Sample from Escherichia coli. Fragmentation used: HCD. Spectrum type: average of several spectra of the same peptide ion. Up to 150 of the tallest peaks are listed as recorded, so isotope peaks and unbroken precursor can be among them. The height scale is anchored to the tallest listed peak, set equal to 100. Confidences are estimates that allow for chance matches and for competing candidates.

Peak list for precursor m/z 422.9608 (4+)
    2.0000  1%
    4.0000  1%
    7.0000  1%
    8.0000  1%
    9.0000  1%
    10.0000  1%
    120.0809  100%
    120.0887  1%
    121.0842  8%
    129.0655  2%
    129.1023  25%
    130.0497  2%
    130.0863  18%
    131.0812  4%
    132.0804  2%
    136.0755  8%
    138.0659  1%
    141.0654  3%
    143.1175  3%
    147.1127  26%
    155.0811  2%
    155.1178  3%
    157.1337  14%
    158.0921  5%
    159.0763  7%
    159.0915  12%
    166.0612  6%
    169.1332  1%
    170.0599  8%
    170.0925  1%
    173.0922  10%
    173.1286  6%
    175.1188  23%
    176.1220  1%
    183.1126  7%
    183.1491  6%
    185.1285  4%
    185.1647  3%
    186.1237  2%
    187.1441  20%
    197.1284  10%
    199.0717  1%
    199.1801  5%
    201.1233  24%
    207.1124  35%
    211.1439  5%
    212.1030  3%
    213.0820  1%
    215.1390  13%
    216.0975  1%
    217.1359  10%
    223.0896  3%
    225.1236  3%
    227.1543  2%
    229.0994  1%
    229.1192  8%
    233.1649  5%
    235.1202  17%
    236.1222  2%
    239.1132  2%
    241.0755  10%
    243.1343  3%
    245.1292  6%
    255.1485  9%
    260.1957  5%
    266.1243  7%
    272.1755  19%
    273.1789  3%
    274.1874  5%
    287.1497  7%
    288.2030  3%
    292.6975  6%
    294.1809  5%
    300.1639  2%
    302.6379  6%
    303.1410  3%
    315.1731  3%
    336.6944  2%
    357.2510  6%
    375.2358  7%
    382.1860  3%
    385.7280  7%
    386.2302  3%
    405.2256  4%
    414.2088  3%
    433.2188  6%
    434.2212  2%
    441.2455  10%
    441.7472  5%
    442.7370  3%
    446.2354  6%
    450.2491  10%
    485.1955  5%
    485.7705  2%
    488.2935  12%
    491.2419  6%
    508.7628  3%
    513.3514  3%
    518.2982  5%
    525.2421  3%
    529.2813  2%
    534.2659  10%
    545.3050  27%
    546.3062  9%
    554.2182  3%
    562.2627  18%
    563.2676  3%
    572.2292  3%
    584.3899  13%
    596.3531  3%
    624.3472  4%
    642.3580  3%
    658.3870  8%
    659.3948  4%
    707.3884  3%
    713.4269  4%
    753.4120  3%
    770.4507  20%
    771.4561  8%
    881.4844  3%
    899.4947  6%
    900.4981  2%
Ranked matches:
1. FPHCFSAEGEARPLK [0.99]
Mods: none; Molecular formula: C76H113N21O21S; Monoisotopic mass: 1687.8141 Da; Bond coverage: 13 of 14; Residues the ladder does not order: F1-P2
Peak identities:
y1: 147.1127
y2: 260.1957
y3: 357.2510
y4: 513.3514
y5: 584.3899
y5++: 292.6975
y6: 713.4269
y7: 770.4507
y7++: 385.7280
y8: 899.4947
y8++: 450.2491
y9++: 485.7705
y10++: 529.2813
b2: 245.1292
b3: 382.1860
b4: 485.1955
y1-H2O: 129.1023
y1-NH3: 130.0863
y7-NH3: 753.4120
y8-H2O: 881.4844
y8-H2O++: 441.2455
a2: 217.1359
internal GEAR: 414.2088
internal PHCFS: 572.2292
F immonium: 120.0809
F immonium iso1: 121.0842
y7++ iso1: 386.2302
y8-H2O++ iso1: 441.7472
y7 iso1: 771.4561
y8 iso1: 900.4981